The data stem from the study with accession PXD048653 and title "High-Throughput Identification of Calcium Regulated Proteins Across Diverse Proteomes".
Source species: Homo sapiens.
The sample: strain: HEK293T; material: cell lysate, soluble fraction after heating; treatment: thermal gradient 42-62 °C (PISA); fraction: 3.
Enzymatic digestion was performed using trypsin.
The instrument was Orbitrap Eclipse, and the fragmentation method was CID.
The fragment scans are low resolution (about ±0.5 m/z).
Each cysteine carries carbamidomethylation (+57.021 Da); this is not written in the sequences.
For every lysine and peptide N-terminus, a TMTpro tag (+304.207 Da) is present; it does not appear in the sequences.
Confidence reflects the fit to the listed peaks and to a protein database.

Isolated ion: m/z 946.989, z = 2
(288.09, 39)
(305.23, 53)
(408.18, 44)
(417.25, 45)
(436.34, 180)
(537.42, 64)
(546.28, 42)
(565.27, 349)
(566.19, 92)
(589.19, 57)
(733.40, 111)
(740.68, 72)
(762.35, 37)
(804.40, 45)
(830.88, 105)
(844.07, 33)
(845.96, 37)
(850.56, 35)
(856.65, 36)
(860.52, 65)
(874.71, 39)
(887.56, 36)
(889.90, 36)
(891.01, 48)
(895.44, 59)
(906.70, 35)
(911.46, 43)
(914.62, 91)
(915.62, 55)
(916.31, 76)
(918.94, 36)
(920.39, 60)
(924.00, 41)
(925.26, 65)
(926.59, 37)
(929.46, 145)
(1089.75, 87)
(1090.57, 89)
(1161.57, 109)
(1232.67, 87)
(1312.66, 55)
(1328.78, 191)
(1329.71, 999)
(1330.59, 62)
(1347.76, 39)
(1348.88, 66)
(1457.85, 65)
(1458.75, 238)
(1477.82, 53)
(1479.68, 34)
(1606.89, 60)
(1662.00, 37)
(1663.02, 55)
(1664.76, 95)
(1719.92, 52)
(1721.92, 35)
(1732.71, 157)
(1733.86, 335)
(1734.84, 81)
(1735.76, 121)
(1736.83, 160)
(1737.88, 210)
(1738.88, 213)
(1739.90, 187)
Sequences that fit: {"MEPAASSQAAVEELR": 0.99}
Molecular formula: C73[13C]7H134N20[15N]2O28S | Monoisotopic mass: 1891.9634 Da | Intensity explained: 40% | Cleavages seen: 7 of 14 | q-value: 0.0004 | Protein: SH3 domain-containing kinase-binding protein 1 (SH3KBP1, Q96B97) | Protein positions: 599-613 | Measured neutral mass: 1891.963 Da | Residues whose order the peaks leave open: P3-A4, S6-V11, L14-R15
Ion assignments:
(288.09, 39) y(2)
(305.23, 53) unassigned
(408.18, 44) unassigned
(417.25, 45) y(3)
(436.34, 180) b(1)
(537.42, 64) a(2)
(546.28, 42) y(4)
(565.27, 349) b(2)
(566.19, 92) b(2) isotope
(589.19, 57) unassigned
(733.40, 111) b(4)
(740.68, 72) unassigned
(762.35, 37) unassigned
(804.40, 45) b(5)
(830.88, 105) unassigned
(844.07, 33) unassigned
(845.96, 37) unassigned
(850.56, 35) unassigned
(856.65, 36) unassigned
(860.52, 65) unassigned
(874.71, 39) unassigned
(887.56, 36) unassigned
(889.90, 36) unassigned
(891.01, 48) unassigned
(895.44, 59) unassigned
(906.70, 35) unassigned
(911.46, 43) unassigned
(914.62, 91) unassigned
(915.62, 55) unassigned
(916.31, 76) unassigned
(918.94, 36) unassigned
(920.39, 60) unassigned
(924.00, 41) unassigned
(925.26, 65) unassigned
(926.59, 37) unassigned
(929.46, 145) unassigned
(1089.75, 87) y(10)
(1090.57, 89) unassigned
(1161.57, 109) unassigned
(1232.67, 87) unassigned
(1312.66, 55) unassigned
(1328.78, 191) y(13)
(1329.71, 999) b(11)-H2O
(1330.59, 62) unassigned
(1347.76, 39) b(11)
(1348.88, 66) unassigned
(1457.85, 65) y(14)
(1458.75, 238) b(12)-H2O
(1477.82, 53) unassigned
(1479.68, 34) unassigned
(1606.89, 60) unassigned
(1662.00, 37) unassigned
(1663.02, 55) unassigned
(1664.76, 95) unassigned
(1719.92, 52) unassigned
(1721.92, 35) unassigned
(1732.71, 157) unassigned
(1733.86, 335) unassigned
(1734.84, 81) unassigned
(1735.76, 121) unassigned
(1736.83, 160) unassigned
(1737.88, 210) unassigned
(1738.88, 213) unassigned
(1739.90, 187) unassigned